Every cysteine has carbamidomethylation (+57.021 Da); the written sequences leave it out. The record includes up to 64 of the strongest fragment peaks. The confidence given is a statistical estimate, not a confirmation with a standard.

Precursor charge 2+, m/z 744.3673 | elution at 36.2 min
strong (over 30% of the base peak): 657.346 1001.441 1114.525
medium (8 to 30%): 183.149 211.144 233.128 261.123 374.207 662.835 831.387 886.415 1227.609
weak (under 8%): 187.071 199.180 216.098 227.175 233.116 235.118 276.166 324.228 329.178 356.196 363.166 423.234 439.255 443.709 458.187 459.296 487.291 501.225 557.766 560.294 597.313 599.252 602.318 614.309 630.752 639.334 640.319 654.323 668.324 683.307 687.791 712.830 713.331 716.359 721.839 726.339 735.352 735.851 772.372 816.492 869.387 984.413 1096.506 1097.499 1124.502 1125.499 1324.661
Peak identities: int(PL-28) 183.149 | int(LI-28) 199.180 | int(PL) 211.144 | int(LI) 227.175 | a2 233.128 | int(PH) 235.118 | b2 261.123 | y2 276.166 | int(PLI) 324.228 | b3-18 356.196 | b3 374.207 | y3 423.234 | int(PLID) 439.255 | y7^2+ 443.709 | int(IDND) 458.187 | a4 459.296 | b4 487.291 | y8^2+ 501.225 | y9^2+ 557.766 | y4 560.294 | b5 602.318 | y10^2+ 614.309 | y5-18 639.334 | y5-17 640.319 | y11-17^2+ 654.323 | y5 657.346 | y11^2+ 662.835 | int(PLIDND) 668.324 | b6 716.359 | prec-17^2+ 735.851 | y6 772.372 | b7 831.387 | y7-17 869.387 | y7 886.415 | y8-17 984.413 | y8 1001.441 | y9-18 1096.506 | y9-17 1097.499 | y9 1114.525 | y10 1227.609 | y11 1324.661
Best hit: YPLIDNDPHFTR (confident, 99%)
PTMs: none | Formula: C68H98N18O20 | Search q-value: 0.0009 | Protein: NADH-ubiquinone oxidoreductase-like protein (CTHT_0011100, G0S0S8) | Taxon: Chaetomium thermophilum

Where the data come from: This one is from Thermochaetoides thermophila. Digestion enzyme: trypsin. Instrument: Orbitrap Fusion Lumos, HCD.